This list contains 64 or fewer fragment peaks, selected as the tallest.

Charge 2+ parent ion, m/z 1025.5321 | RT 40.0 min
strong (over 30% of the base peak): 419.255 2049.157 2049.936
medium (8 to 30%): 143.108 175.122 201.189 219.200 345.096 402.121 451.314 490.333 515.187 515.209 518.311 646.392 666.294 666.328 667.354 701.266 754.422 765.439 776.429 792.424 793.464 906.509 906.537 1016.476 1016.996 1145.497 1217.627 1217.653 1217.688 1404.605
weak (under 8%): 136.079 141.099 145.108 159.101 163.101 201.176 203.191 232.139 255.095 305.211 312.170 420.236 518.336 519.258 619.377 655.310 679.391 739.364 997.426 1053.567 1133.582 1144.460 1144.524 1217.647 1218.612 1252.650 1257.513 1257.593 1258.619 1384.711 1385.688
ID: [iTRAQ8plex]-NVQFIFSEDFGTEGR, probability 99%
PTMs: an iTRAQ 8-plex tag on the N-terminus
Chemical formula: C85[13C]7H136N23[15N]O29
Share of listed intensity explained: 26%
Protein: Glucose-6-phosphate 1-dehydrogenase (Ahy_A04g017237, A0A445DAE4)
Species: Arachis hypogaea
Precursor neutral mass: 2049.050 Da
Ions assigned:
y1 175.122
y2 232.139
y5 519.258
y6 666.328
y9 997.426
y10 1144.524
y11 1257.593
b1 419.255
b2 518.336
b3 646.392
b4 793.464
b5 906.537
b9 1384.711
b4-17 776.429
b8-17 1252.650
a2 490.333
precursor-17^2+ 1016.996

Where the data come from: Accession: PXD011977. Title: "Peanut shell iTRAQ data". The sample was obtained from Arachis hypogaea. Digested with trypsin. Recorded on TripleTOF 5600.